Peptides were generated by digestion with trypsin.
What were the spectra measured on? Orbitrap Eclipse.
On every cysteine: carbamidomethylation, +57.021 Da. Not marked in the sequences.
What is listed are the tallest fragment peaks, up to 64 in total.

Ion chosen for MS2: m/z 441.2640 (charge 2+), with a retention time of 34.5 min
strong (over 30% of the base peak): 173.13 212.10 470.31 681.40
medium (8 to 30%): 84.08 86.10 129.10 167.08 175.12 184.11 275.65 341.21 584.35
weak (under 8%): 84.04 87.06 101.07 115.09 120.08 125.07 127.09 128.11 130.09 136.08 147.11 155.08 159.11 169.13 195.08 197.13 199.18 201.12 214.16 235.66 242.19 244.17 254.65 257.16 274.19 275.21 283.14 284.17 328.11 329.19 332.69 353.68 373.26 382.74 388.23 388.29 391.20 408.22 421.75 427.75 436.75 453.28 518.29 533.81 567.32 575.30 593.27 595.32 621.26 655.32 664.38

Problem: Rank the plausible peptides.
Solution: SIPNPVVR
Certainty: almost certain, 99%
Other contenders: none close

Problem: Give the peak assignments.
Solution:
mz,ion
470.31,y4
681.40,y6
173.13,a2
212.10,PN internal
341.21,y6²⁺
86.10,imm. L/I
584.35,y5
175.12,y1
184.11,PN-CO internal
201.12,b2
453.28,y4-NH3
235.66,y4²⁺
197.13,PV internal
274.19,y2
87.06,imm. N
664.38,y6-NH3
373.26,y3
408.22,PNPV internal
567.32,y5-NH3
257.16,y2-NH3
284.17,y5-NH3²⁺
169.13,PV-CO internal
332.69,y6-NH3²⁺